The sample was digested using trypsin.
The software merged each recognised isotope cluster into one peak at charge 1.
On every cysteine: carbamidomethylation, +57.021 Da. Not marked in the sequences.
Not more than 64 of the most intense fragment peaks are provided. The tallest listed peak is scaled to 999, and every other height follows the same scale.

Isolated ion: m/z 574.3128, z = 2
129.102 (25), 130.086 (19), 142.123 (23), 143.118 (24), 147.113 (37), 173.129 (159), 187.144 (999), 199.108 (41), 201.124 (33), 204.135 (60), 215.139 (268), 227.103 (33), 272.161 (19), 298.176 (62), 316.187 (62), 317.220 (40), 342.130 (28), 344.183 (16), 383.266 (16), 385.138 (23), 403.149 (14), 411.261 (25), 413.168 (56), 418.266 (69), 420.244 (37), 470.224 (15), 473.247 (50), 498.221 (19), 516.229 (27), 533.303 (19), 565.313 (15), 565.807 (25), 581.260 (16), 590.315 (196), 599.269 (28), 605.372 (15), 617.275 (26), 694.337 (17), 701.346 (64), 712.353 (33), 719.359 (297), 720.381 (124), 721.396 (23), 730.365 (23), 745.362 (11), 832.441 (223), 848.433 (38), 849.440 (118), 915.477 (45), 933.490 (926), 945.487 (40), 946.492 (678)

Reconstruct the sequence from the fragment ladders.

Since the precursor at m/z 574.3128 has charge 2+, its neutral mass is 1146.611 Da.

Series: y; read from: C-terminus; start: water plus a proton (19.018):
y1 147.113: +128.095 = K
y2 204.135: +57.022 = G
y3 317.220: +113.085 = L/I
y4 418.266: +101.046 = T
y6 590.315: +172.049 = a gap that fits D + G (order open)
y7 719.359: +129.044 = E
y8 832.441: +113.082 = L/I
y9 933.490: +101.049 = T
Delta mass, final y ion to intact peptide (MH+): 214.13 = a gap that fits L/I + T (order open)

The b series goes from the N-terminus, and its starting value is a proton (1.007):
b2 215.139: +214.132 = a gap that fits L/I + T (order open)
b3 316.187: +101.048 = T
b? 730.365: +414.178 = residues not identified by this step

That gives [gap 214.132]TLE[gap 172.049]TLGK; these steps do not settle the rest. I and L are not distinguished.

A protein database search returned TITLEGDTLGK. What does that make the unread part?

Gap 214.132 -> TI (214.132)
Gap 172.049 -> GD (172.048)
Peptide mass: 1146.613 Da (calculated).

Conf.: very strong
Peak annotations: y1 (147.11), y2 (204.14), y3 (317.22), y4 (418.27), y6 (590.32), y7 (719.36), y8 (832.44), y9 (933.49), b2 (215.14), b3 (316.19), b7 (730.37), y1-H2O (129.10), y1-NH3 (130.09), y7-H2O (701.35), y9-H2O (915.48), b3-H2O (298.18), b4-H2O (411.26), b7-H2O (712.35), a2 (187.14), precursor-H2O++ (565.31), precursor-NH3++ (565.81), internal TLG (272.16), internal TLE (344.18), internal EGDT (403.15)